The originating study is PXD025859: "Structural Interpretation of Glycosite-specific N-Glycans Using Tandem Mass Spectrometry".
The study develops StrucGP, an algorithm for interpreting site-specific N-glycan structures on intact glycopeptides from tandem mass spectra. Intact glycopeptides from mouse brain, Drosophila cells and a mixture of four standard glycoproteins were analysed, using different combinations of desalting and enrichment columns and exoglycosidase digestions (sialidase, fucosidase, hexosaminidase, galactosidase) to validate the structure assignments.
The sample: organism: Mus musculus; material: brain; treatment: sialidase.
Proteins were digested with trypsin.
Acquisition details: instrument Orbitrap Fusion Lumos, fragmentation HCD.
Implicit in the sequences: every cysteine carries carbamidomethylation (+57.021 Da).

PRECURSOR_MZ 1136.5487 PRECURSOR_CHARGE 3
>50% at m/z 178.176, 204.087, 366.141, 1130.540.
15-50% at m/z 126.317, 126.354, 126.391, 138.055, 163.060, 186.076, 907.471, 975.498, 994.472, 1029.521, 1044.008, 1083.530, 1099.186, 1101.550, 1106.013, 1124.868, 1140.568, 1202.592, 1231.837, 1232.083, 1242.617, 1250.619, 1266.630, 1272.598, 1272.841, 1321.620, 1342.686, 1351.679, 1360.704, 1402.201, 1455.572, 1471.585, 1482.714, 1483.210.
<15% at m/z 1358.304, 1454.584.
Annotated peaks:
1140.57: y10
994.47: y19²⁺
1044.01: y20²⁺
1202.59: y23²⁺
1266.63: y24²⁺
1351.68: y26²⁺
1402.20: y27²⁺
1342.69: y26-H2O²⁺
1321.62: b26-NH3²⁺
1130.54: parent-NH3³⁺
Suggested sequence: LSDQCTGLQGFLVFHSFGGGTGSGFTSLLMER via the M+1 peak, 35%; else LSDQ[+0.9840]CTGLQGFLVFHSFGGGTGSGFTSLLMER, 20%; else something unlisted, 45%
Deamidation and a 13C precursor both add about 1 Da.